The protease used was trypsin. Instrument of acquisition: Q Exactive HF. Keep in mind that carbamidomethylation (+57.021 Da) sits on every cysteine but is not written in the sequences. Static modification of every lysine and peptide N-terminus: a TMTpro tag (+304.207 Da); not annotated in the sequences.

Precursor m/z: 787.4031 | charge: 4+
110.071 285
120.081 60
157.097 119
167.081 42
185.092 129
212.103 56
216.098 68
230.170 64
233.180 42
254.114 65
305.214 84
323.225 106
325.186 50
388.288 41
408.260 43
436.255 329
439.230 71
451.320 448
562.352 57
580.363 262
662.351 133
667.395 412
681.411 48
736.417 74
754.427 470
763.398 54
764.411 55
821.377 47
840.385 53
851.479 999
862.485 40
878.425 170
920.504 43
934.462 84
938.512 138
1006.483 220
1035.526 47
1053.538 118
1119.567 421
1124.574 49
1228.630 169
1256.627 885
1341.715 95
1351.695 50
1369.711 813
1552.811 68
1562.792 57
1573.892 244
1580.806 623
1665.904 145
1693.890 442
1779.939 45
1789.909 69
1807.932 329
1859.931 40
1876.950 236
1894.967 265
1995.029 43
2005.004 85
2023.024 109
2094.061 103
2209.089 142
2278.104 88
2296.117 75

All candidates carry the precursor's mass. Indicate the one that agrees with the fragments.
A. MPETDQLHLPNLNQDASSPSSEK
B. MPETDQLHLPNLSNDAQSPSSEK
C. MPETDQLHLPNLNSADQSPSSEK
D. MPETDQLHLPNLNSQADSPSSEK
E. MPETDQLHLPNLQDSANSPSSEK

D

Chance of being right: 99%
Fragment matches:
110.071  H immonium
157.097  int. SP-CO
167.081  int. SP-H2O
185.092  int. SP
212.103  int. PN
216.098  int. SQ
305.214  tag ion
325.186  int. LPN
408.260  a1
436.255  b1
439.230  int. PNLN
451.320  y1
562.352  y2-H2O
580.363  y2
662.351  b3
667.395  y3
736.417  y4-H2O
754.427  y4
763.398  b4
851.479  y5
878.425  b5
920.504  y6-H2O
938.512  y6
1006.483  b6
1035.526  y7-H2O
1053.538  y7
1119.567  b7
1124.574  y8
1228.630  a8
1256.627  b8
1341.715  a9
1351.695  b9-H2O
1369.711  b9
1552.811  a11
1562.792  b11-H2O
1580.806  b11
1665.904  a12
1693.890  b12
1779.939  a13
1789.909  b13-H2O
1807.932  b13
1876.950  b14-H2O
1894.967  b14
1995.029  a15
2005.004  b15-H2O
2023.024  b15
2094.061  b16
2209.089  b17
2278.104  b18-H2O
2296.117  b18